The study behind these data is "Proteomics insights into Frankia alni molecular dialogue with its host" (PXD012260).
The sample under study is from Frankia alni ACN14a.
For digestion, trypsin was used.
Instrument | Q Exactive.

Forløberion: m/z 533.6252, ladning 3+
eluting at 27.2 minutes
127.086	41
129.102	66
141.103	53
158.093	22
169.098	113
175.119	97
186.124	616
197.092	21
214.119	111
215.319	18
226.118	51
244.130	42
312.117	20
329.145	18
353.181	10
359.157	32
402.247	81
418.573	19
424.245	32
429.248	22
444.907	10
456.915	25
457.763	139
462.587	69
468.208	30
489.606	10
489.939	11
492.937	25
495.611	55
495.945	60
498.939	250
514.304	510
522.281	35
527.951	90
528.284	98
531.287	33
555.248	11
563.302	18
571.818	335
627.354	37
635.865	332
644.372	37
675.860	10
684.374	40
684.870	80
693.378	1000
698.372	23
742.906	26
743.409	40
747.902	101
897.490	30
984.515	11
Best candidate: NVDKDLGGRIEAGVR
Conf.: high
Modifications: none | Chemical formula: C66H115N23O23 | Error: +0.1 ppm | Explained intensity: 81% | Bonds covered: 11 of 14 | Protein: Catalase (katA, Q0RKZ4) | Protein positions: 474-488 | Species: Frankia alni
Explained peaks: 175.12 y1 | 402.25 y4 | 531.29 y5 | 644.37 y6 | 429.25 y8 2+ | 457.76 y9 2+ | 514.30 y10 2+ | 571.82 y11 2+ | 635.87 y12 2+ | 424.25 y12 3+ | 693.38 y13 2+ | 462.59 y13 3+ | 742.91 y14 2+ | 495.61 y14 3+ | 214.12 b2 | 329.15 b3 | 158.09 y1-NH3 | 897.49 y9-NH3 | 563.30 y11-NH3 2+ | 684.37 y13-H2O 2+ | 684.87 y13-NH3 2+ | 197.09 b2-NH3 | 312.12 b3-NH3 | 186.12 a2 | 527.95 p-NH3 3+ | 244.13 DK internal | 359.16 DKD internal | 495.95 y14 3+ 13C | 528.28 p-NH3 3+ 13C | 743.41 y14 2+ 13C